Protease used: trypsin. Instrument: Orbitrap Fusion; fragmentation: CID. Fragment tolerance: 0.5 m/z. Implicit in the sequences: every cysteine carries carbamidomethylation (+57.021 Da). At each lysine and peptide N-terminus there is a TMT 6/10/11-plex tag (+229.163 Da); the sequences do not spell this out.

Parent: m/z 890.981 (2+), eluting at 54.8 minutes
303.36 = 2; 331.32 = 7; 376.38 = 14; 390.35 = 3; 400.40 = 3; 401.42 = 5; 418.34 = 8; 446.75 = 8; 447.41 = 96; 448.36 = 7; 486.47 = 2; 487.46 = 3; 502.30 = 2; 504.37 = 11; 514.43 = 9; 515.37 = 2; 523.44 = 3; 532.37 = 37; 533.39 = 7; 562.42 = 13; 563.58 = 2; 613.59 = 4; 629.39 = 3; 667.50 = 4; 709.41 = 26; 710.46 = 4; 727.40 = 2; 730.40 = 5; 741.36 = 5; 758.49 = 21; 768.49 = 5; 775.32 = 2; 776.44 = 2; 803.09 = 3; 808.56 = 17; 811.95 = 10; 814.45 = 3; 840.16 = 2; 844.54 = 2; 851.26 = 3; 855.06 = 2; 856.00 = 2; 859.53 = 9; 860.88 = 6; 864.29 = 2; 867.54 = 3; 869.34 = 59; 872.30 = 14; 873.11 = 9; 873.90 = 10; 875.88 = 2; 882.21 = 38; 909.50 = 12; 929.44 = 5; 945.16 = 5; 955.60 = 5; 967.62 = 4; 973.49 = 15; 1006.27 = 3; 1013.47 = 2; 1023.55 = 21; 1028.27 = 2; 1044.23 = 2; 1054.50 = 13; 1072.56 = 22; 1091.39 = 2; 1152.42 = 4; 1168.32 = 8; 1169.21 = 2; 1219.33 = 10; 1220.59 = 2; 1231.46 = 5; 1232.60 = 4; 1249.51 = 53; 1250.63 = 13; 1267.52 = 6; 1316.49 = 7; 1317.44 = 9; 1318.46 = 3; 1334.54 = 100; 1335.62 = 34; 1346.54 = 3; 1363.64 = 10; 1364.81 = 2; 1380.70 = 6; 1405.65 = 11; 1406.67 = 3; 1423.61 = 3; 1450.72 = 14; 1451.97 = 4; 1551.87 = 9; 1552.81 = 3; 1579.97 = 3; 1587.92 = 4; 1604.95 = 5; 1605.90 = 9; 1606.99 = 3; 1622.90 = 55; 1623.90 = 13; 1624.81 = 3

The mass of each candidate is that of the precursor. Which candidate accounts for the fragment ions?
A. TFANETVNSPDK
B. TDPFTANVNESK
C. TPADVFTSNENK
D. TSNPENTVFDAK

The answer is D. For the b and y ions, the match counts are 5 for A, 7 for B, 5 for C and 22 for D.

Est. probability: 99%
Ion assignments: 303.36 is a1, 331.32 is b1, 376.38 is y1, 390.35 is a2, 400.40 is b2-H2O, 418.34 is b2, 447.41 is y2, 448.36 is y2 M+1, 504.37 is a3, 514.43 is b3-H2O, 532.37 is b3, 533.39 is b3 M+1, 562.42 is y3, 563.58 is y3 M+1, 629.39 is b4, 709.41 is y4, 710.46 is y4 M+1, 730.40 is a5, 741.36 is b5-NH3, 758.49 is b5, 808.56 is y5, 872.30 is b6, 873.11 is b6 M+1, 882.21 is parent-H2O++, 909.50 is y6, 955.60 is b7-H2O, 973.49 is b7, 1023.55 is y7, 1054.50 is b8-H2O, 1072.56 is b8, 1249.51 is y9, 1250.63 is y9 M+1, 1316.49 is b10-H2O, 1334.54 is b10, 1335.62 is b10 M+1, 1363.64 is y10, 1364.81 is y10 M+1, 1405.65 is b11, 1406.67 is b11 M+1, 1450.72 is y11